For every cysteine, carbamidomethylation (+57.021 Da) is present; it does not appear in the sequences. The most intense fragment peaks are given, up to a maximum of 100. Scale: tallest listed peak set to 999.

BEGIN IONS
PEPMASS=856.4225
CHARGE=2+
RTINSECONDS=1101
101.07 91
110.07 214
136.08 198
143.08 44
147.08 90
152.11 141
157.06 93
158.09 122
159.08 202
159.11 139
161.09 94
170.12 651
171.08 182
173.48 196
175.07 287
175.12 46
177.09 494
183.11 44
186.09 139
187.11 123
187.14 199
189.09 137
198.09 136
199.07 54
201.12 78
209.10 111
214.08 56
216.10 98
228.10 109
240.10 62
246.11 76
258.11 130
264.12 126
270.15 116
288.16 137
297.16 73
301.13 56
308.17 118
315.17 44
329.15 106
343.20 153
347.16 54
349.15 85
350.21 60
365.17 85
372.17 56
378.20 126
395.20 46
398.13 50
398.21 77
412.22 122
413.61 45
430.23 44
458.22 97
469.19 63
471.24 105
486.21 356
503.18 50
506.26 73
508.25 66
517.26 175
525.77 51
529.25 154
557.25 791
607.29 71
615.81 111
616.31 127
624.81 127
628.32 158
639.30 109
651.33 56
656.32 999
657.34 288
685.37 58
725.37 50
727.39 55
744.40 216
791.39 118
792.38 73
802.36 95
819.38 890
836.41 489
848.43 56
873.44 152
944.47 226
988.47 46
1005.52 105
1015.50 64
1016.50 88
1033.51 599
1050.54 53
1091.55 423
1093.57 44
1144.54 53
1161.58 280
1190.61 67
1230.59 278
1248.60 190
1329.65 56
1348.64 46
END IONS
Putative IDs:
#1 NAYHAVYK(+86.04)QSVTSSA | fairly confident, 90%
Modifications: hydroxyisobutyrylation on K8
Mass error: +5.3 ppm
Intensity explained: 70%
Backbone bonds with an ion: 12 of 14
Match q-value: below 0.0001
Source protein: Nck-associated protein 1 (Nckap1, P28660)
Protein positions: 1114-1128
Species: Mus musculus
Annotation: y2 (177.09), y3 (264.12), y4 (365.17), b2 (186.09), b3 (349.15), b4 (486.21), b5 (557.25), b6 (656.32), b7 (819.38), b8 (1033.51), b8++ (517.26), b9 (1161.58), b10 (1248.60), b10++ (624.81), y2-H2O (159.08), y3-H2O (246.11), y4-H2O (347.16), b4-NH3 (469.19), b6-NH3 (639.30), b7-NH3 (802.36), b8-H2O (1015.50), b8-H2O++ (508.25), b9-NH3 (1144.54), b10-H2O (1230.59), b10-H2O++ (615.81), b11-H2O (1329.65), a2 (158.09), a4 (458.22), a5 (529.25), a6 (628.32), a7 (791.39), a8 (1005.52), internal SS-CO (147.08), internal SS-H2O (157.06), internal SV-CO (159.11), internal TS-CO (161.09), internal TS-H2O (171.08), internal SS (175.07), internal VT-H2O (183.11), internal SV (187.11), internal TS (189.09), internal QS-H2O (198.09), internal VT (201.12), internal HA (209.10), internal QS (216.10), internal SVT-H2O (270.15), internal SVT (288.16), internal QSV-H2O (297.16), internal YH (301.13), internal HAV (308.17), internal QSV (315.17), internal K(+86.04)Q (343.20), internal YK(+86.04)-CO (350.21), internal AYH (372.17), internal YK(+86.04) (378.20), internal K(+86.04)QS-H2O (412.22), internal K(+86.04)QS (430.23), internal YHAV (471.24), internal YK(+86.04)Q (506.26), imm Q (101.07), imm H (110.07), imm Y (136.08), b10-H2O++ isotope (616.31)

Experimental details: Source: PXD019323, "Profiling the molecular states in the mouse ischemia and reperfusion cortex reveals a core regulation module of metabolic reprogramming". Source organism: Mus musculus. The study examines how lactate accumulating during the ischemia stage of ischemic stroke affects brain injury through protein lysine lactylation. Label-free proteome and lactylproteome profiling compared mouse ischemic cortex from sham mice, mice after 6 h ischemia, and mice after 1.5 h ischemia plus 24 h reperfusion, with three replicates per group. Digest: trypsin. Data were collected with HCD fragmentation on Q Exactive Plus.